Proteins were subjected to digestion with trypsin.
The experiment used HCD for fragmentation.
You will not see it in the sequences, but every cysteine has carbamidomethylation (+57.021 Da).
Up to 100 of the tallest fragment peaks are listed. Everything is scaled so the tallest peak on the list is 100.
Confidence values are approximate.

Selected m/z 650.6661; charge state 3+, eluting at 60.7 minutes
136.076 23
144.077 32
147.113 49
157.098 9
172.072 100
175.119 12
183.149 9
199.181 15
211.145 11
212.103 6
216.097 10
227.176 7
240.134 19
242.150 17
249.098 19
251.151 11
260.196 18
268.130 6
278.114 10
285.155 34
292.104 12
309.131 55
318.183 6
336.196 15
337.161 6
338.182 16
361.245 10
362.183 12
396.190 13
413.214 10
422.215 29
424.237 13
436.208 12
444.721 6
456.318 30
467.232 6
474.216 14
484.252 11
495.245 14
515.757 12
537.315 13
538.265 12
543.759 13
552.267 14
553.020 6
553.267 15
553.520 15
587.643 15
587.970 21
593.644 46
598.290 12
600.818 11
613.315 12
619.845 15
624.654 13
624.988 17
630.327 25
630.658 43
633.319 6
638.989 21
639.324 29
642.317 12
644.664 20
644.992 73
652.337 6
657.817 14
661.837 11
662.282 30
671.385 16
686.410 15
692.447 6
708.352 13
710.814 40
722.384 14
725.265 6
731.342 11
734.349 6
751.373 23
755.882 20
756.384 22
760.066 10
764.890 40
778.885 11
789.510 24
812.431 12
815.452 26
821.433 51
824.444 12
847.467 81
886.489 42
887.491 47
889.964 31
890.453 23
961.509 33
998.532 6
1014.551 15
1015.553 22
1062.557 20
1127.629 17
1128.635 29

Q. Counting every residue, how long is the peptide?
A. Peptide length = 16 residues.

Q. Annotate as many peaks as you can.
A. y1 = 147.11; y2 = 260.20; y3 = 361.25; y7 = 847.47; y7²⁺ = 424.24; y8 = 961.51; y9 = 1062.56; y12²⁺ = 708.35; y13²⁺ = 764.89; y14²⁺ = 821.43; y15²⁺ = 889.96; y15³⁺ = 593.64; b1 = 172.07; b2 = 309.13; b3 = 422.22; b6 = 751.37; b7²⁺ = 444.72; b8²⁺ = 495.25; b9²⁺ = 552.27; b11²⁺ = 657.82; b12²⁺ = 731.34; y13-H2O²⁺ = 755.88; y13-NH3²⁺ = 756.38; y14-H2O²⁺ = 812.43; b2-NH3 = 292.10; b6-NH3 = 734.35; b7-NH3²⁺ = 436.21; a1 = 144.08; p-H2O³⁺ = 644.66; p-NH3³⁺ = 644.99; LL-CO internal = 199.18; NP internal = 212.10; TN internal = 216.10; LL internal = 227.18; HL internal = 251.15

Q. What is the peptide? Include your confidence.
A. (carb)-QHLLTDHTNPNFQTLK
How sure: secure
Lower-ranked matches: none